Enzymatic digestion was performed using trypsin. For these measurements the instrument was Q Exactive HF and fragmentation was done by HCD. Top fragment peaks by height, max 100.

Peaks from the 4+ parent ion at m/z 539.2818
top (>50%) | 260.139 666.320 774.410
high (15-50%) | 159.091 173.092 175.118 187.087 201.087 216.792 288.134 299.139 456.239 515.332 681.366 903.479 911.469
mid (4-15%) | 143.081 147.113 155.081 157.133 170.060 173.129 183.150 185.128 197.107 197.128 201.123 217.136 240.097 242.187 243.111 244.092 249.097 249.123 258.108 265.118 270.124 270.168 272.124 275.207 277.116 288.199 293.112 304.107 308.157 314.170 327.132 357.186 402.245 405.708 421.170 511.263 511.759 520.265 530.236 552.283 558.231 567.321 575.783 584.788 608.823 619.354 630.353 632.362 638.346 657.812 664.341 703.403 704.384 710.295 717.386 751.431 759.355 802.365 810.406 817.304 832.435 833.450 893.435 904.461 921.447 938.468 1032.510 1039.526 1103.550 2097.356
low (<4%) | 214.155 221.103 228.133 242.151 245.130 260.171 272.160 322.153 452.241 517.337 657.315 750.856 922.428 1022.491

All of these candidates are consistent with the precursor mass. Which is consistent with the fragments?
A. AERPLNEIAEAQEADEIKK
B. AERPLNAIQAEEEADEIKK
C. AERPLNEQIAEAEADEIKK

It's C: AERPLNEQIAEAEADEIKK.

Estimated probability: 0.99
Labelled peaks:
y_1 147.113
y_2 275.207
y_4 517.337
y_5 632.362
y_6 703.403
y_7 832.435
y_8 903.479
y_8(2+) 452.241
y_9 1032.510
y_10 1103.550
y_10(2+) 552.283
y_11(2+) 608.823
b_2 201.087
b_3 357.186
b_5 567.321
b_6 681.366
b_7 810.406
b_7(2+) 405.708
b_8 938.468
b_6-NH3 664.341
b_8-NH3 921.447
a_2 173.092
int(AEA) 272.124
int(IAE) 314.170